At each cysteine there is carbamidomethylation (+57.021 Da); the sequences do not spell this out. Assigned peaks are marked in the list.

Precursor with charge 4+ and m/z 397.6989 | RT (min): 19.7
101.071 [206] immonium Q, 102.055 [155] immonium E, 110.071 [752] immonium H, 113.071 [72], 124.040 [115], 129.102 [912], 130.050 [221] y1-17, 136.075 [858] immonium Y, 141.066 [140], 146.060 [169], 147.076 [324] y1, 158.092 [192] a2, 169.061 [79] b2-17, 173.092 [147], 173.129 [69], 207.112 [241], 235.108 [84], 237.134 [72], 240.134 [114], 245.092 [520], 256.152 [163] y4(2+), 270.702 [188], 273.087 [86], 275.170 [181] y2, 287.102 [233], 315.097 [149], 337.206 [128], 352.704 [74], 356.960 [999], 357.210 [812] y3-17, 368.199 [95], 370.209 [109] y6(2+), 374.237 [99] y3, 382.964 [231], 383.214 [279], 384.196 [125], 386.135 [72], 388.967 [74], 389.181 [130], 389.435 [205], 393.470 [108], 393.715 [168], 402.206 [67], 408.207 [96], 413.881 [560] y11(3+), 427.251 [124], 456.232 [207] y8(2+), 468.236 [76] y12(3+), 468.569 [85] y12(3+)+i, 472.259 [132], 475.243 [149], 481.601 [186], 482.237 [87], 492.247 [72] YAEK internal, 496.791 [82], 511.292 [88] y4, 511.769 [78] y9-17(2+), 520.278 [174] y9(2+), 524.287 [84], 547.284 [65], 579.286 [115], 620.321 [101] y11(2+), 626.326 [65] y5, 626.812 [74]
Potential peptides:
1. NAYAEKGDIDHVKQ	very strong
Theoretical neutral mass: 1586.7689 Da
Intensity explained: 44%
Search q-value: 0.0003
Protein's organism: Homo sapiens

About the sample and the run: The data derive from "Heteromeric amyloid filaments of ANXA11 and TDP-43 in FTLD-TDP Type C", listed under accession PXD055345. The material is from Homo sapiens. Sarkosyl-insoluble filaments, HFIP disassembly, urea, reduction/alkylation, chymotrypsin digestion, STAGE-tip fractionation (5-60% MeCN), nanoLC C18, Q Exactive Plus, DDA top15. Proteins were cut into peptides with chymotrypsin. The fragmentation method was HCD, and the measurements were made on Q Exactive Plus.